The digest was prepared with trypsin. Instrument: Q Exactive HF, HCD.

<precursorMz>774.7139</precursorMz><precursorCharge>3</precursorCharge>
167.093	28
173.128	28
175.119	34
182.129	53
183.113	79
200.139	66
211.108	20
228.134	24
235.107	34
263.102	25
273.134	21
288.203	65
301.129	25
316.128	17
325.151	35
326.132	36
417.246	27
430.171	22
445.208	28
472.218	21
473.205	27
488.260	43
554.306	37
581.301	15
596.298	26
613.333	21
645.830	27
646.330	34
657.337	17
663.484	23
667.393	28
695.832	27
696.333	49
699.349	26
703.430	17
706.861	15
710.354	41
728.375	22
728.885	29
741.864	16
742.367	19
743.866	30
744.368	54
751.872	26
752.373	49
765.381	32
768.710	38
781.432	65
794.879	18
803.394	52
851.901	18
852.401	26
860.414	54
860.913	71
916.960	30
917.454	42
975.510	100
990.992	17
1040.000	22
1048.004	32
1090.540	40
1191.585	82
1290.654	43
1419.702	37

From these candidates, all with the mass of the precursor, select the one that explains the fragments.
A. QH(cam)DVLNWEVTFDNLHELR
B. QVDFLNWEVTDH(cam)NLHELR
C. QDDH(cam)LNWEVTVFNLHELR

The peptide is QVDFLNWEVTDH(cam)NLHELR (B). Matched fragment ions of the b and y series: 6 for A, 20 for B and 6 for C.

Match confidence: 90%
Peak assignments:
- 975.510: y7
- 1191.585: y9
- 860.913: y13++ isotope
- 200.139: a2
- 288.203: y2
- 781.432: y6
- 860.414: y13++
- 803.394: y12++
- 488.260: y7++
- 1290.654: y10
- 917.454: y14++ isotope
- 710.354: y11++
- 1090.540: y8
- 768.710: p-H2O+++
- 1419.702: y11
- 554.306: y4
- 326.132: b3-NH3
- 325.151: b3-H2O
- 235.107: internal DF-CO
- 646.330: y10++ isotope
- 175.119: y1
- 1048.004: y16++
- 916.960: y14++
- 667.393: y5
- 645.830: y10++
- 473.205: b4-NH3
- 417.246: y3
- 699.349: b6-H2O
- 852.401: y13-NH3++ isotope
- 596.298: y9++
- 263.102: internal DF
- 301.129: internal NW
- 228.134: b2
- 430.171: internal NWE
- 472.218: b4-H2O
- 273.134: internal NW-CO
- 211.108: b2-NH3
- 851.901: y13-NH3++
- 794.879: y12-NH3++
- 316.128: internal WE